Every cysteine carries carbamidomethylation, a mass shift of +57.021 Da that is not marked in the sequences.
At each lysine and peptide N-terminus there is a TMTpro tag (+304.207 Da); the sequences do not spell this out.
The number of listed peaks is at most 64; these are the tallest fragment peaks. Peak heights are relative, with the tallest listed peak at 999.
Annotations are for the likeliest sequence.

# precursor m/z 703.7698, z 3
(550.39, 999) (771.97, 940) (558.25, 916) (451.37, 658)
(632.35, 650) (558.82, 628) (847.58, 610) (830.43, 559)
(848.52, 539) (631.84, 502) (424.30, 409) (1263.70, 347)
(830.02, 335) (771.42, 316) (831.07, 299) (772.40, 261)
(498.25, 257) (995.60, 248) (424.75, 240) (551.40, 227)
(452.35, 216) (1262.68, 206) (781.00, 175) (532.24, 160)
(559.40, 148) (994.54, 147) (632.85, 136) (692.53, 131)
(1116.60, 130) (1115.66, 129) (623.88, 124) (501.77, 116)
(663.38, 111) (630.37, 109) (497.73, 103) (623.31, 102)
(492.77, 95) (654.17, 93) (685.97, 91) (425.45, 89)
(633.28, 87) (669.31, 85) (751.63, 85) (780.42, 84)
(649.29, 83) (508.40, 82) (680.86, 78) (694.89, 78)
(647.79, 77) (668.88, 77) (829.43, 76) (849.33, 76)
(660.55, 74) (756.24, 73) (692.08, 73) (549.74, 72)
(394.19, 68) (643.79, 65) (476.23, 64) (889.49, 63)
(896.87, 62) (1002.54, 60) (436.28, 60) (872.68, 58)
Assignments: y1 +K = 451.37 | y2 +V = 550.39 | y3 +L = 663.38 | y5 +PS = 847.58 | y5²⁺ = 424.30 | y6 +F = 994.54 | b7 = 1002.54 | b7²⁺ = 501.77 | b8 +I = 1115.66 | b8²⁺ = 558.25 | b9 +F = 1262.68 | b9²⁺ = 632.35 | b10²⁺ +P = 680.86 | b12²⁺ +SL = 780.42 | b13²⁺ +V = 830.02 | b7-H2O²⁺ = 492.77 | b12-H2O²⁺ = 771.42 | y1 isotope = 452.35 | y2 isotope = 551.40
Shortlist:
1. QVALATNIFPSLVK 0.99
Calculated mass: 2108.2855 Da; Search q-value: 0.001; From protein: L-fuco-beta-pyranose dehydrogenase (KY5_5827, A0A291QHC6); Order taken from the database: Q1-N7

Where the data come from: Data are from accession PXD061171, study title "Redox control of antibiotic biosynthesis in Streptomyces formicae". The sample material stems from Streptomyces formicae. Experimental condition: material: whole-cell biomass; medium: SFM agar; time: 5 days growth. Protease used: trypsin. Instrument and fragmentation method: Orbitrap Eclipse, CID. MS2 resolution: low (0.5 m/z tolerance).